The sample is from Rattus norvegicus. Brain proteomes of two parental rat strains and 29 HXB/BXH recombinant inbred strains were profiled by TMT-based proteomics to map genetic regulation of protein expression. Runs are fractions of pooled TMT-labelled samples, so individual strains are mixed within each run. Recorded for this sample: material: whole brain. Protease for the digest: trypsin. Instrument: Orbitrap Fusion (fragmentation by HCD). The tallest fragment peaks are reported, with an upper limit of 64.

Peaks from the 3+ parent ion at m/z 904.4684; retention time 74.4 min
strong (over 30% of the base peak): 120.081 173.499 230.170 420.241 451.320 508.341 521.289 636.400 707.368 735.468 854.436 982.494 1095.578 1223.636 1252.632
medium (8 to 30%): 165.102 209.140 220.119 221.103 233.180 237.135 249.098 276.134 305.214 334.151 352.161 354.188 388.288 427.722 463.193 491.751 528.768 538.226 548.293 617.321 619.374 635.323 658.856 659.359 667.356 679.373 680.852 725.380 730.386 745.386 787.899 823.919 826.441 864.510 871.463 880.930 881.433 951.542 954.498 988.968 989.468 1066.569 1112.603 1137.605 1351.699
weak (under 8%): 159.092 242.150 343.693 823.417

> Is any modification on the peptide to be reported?
Yes. To report: a TMTpro tag on the N-terminus and a TMTpro tag on K18.

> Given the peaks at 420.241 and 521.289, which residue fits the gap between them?
It works out to 101.048, which fits threonine (T) (residue mass 101.048).

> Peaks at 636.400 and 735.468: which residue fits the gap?
For a gap of 99.068, the match is valine (V), with residue mass 99.068.

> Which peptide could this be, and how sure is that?
1. [TMTpro]-DTWFQLQHVDADSEVQGK[TMTpro] (very high)

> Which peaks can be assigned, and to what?
707.368 b3, 508.341 y2, 982.494 b5, 854.436 b4, 420.241 b1, 636.400 y3, 451.320 y1, 1223.636 b7, 735.468 y4, 1095.578 b6, 120.081 imm(F), 521.289 b2, 1252.632 y9, 276.134 int(FQ), 680.852 b8++, 209.140 int(HV-CO), 787.899 b10++, 951.542 y6, 305.214 cleaved tag, 619.374 y3-NH3, 237.135 int(HV), 881.433 b12++ M+1, 679.373 a3, 989.468 b14++ M+1, 730.386 b9++, 880.930 b12++, 954.498 a5, 1137.605 y8, 1351.699 y10, 826.441 a4, 667.356 y10-H2O++, 352.161 int(HVD), 1066.569 y7, 864.510 y5, 823.919 b11++ M+1, 988.968 b14++, 242.150 int(QL), 159.092 imm(W), 823.417 b11++

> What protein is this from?
Ras GTPase-activating protein 3 (Rasa3, Q9QYJ2), residues 109 to 126.

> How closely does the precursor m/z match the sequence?
Error -0.5 ppm vs. calculated m/z 904.4689.